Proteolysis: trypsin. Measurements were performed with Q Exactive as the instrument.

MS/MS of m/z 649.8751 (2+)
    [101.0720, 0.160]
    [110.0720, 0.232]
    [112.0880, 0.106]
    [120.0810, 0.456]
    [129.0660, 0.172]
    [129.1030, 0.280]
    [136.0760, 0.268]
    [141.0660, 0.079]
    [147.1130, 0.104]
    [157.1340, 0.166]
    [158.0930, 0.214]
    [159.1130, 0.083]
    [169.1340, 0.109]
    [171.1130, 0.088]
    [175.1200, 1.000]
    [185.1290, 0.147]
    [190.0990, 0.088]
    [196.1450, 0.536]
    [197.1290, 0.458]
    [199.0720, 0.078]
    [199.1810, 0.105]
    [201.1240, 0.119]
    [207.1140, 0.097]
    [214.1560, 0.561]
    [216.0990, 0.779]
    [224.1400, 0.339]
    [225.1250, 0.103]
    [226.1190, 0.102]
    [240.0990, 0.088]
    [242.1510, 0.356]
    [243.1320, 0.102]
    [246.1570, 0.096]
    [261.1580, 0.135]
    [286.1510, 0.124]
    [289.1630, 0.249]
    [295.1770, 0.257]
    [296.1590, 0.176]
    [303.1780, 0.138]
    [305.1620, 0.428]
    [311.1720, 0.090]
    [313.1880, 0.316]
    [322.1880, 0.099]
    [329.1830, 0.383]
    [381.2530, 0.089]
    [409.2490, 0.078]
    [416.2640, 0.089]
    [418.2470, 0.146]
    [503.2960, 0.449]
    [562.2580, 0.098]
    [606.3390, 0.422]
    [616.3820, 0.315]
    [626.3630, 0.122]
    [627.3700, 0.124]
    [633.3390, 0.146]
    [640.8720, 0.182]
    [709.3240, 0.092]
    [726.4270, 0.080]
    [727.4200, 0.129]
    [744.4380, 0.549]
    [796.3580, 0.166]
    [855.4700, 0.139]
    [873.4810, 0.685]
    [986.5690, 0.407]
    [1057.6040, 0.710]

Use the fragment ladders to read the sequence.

In neutral form, the 2+ precursor at m/z 649.8751 has a mass of 1297.736 Da.

From the C-terminus, the y series, with water plus one proton (19.018) as its origin:
y1 175.1200: +156.1022 = R
y2 303.1780: +128.0580 = Q
y3 416.2640: +113.0860 = L/I
y4 503.2960: +87.0320 = S
y5 616.3820: +113.0860 = L/I
y6 744.4380: +128.0560 = Q
y7 873.4810: +129.0430 = E
y8 986.5690: +113.0880 = L/I
y9 1057.6040: +71.0350 = A
From the last y ion to the intact peptide (MH+): 241.14 = a gap that fits L/I + Q (order open)

b series, reading in from the N-terminus, initial value a proton (1.007):
b2 242.1510: +241.1437 = a gap that fits L/I + Q (order open)
b3 313.1880: +71.0370 = A

Combined: {241.1437}ALEQLSLQR. These steps give only the mass of each gap. Each L may be isoleucine.

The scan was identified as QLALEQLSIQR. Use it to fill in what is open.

Gap 241.1437 -> QL (241.143)
Its calculated mass is 1297.735 Da, and the precursor gives 1297.736.

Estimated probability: 99%
Assignments: 175.12 y1, 1057.60 y9, 873.48 y7, 214.16 a2, 744.44 y6, 503.30 y4, 986.57 y8, 329.18 internal-QLS, 242.15 b2, 224.14 b2-H2O, 313.19 b3, 616.38 y5, 295.18 b3-H2O, 158.09 y1-NH3, 640.87 precursor-H2O++, 296.16 b3-NH3, 157.13 internal-LA-CO, 101.07 a1, 185.13 internal-LA, 855.47 y7-H2O, 303.18 y2, 727.42 y6-NH3, 286.15 y2-NH3, 201.12 internal-LS, 112.09 imm. R-NH3, 225.13 b2-NH3, 311.17 internal-QLS-H2O, 416.26 y3, 726.43 y6-H2O, 409.25 b4-NH3